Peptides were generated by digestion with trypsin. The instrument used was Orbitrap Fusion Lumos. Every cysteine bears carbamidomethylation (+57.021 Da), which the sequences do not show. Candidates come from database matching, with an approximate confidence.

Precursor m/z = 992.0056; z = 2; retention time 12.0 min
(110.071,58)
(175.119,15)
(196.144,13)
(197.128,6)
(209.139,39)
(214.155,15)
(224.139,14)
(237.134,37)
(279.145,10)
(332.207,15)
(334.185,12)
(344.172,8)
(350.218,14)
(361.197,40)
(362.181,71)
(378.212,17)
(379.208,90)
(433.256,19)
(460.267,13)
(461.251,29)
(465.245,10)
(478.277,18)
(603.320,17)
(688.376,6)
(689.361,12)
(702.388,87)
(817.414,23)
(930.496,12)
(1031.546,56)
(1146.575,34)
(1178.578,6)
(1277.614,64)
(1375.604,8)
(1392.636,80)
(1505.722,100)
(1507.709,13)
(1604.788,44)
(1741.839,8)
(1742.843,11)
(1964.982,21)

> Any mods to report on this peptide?
No modifications to list.

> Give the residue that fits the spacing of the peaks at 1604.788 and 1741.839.
The residue matching the gap of 137.051 is histidine (H), residue mass 137.059.

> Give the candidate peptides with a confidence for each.
1. QIHVIDMDTIDVSNLNR: 0.99

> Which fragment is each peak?
175.119 = y(1); 603.320 = y(5); 702.388 = y(6); 817.414 = y(7); 930.496 = y(8); 1031.546 = y(9); 1146.575 = y(10); 1277.614 = y(11); 1392.636 = y(12); 1505.722 = y(13); 1604.788 = y(14); 1741.839 = y(15); 379.208 = b(3); 478.277 = b(4); 1375.604 = y(12)-NH3; 224.139 = b(2)-H2O; 361.197 = b(3)-H2O; 362.181 = b(3)-NH3; 460.267 = b(4)-H2O; 461.251 = b(4)-NH3; 688.376 = b(6)-H2O; 689.361 = b(6)-NH3; 214.155 = a(2); 209.139 = int(HV-CO); 237.134 = int(HV); 350.218 = int(IHV); 465.245 = int(HVID); 110.071 = imm(H); 1742.843 = y(15) 13C

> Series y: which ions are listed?
y1, y5, y6, y7, y8, y9, y10, y11, y12, y13, y14 and y15.

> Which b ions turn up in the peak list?
b3 and b4.

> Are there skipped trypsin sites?
No.